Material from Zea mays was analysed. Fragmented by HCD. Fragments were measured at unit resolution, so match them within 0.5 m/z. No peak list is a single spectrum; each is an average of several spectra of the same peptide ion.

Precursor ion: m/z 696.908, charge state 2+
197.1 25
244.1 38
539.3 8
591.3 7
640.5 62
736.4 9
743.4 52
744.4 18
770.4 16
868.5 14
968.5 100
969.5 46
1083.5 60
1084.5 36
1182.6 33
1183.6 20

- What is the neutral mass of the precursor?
  1391.801 Da = 2 × (m/z − 1.00728).

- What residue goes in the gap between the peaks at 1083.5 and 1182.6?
  Subtraction gives 99.1, which matches the residue mass of valine (V) (99.1).

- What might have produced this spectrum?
  - LPVDPTLLNVSPK 99%

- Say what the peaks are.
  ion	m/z
y2	244.1
y12++	640.5
b7	736.4
y7	770.4
y9	968.5
y9 13C	969.5
y10	1083.5
y10 13C	1084.5
y11	1182.6
y11 13C	1183.6

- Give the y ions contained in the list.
  y2, y7, y9, y10, y11 and y12.

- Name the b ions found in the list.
  b7.

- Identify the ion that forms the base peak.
  m/z 968.5 = y9; the last 9 residues (PTLLNVSPK), charge 1+.

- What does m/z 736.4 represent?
  What appears at m/z 736.4 is b7, namely the first 7 residues (LPVDPTL), charge 1+.